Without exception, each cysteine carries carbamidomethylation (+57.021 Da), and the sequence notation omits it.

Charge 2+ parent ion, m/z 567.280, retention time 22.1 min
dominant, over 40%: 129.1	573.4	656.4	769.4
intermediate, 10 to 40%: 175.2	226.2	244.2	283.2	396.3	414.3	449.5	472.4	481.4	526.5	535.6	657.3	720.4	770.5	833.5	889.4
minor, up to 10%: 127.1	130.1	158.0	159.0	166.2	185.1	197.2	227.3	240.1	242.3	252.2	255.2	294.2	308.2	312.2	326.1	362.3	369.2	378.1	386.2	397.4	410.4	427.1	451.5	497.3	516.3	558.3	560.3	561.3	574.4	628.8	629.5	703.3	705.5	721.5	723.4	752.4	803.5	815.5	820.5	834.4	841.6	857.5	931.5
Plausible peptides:
1) GDKLM(ox)GFGHR | almost certain
Molecular formula: C48H76N16O14S
Theoretical neutral mass: 1132.5448 Da
Share of listed intensity explained: 36%
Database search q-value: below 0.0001
Observed mass: 1132.545 Da
Order not shown by the fragments: G1-D2
Annotated peaks:
- 175.2: y1
- 283.2: b3-H2O
- 294.2: y2-H2O
- 312.2: y2
- 369.2: y3
- 386.2: a4
- 396.3: b4-H2O
- 414.3: b4
- 481.4: y8²⁺
- 516.3: y4
- 558.3: precursor-H2O²⁺
- 561.3: b5
- 573.4: y5
- 574.4: y5 isotope
- 703.3: y6-NH3
- 720.4: y6
- 721.5: y6 isotope
- 815.5: y7-H2O
- 833.5: y7
- 834.4: y7 isotope
- 931.5: a9

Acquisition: In terms of species, the sample is from Mycolicibacterium smegmatis. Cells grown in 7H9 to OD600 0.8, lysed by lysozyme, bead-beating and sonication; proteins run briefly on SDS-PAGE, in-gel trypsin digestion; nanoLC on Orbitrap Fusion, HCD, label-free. The sample: material: whole cells; medium: Middlebrook 7H9; time: mid-exponential phase (OD600 0.8); genotype: wild type. The enzyme used for digestion was trypsin. MS/MS acquired on Orbitrap Fusion. MS2 resolution: low (0.5 m/z tolerance).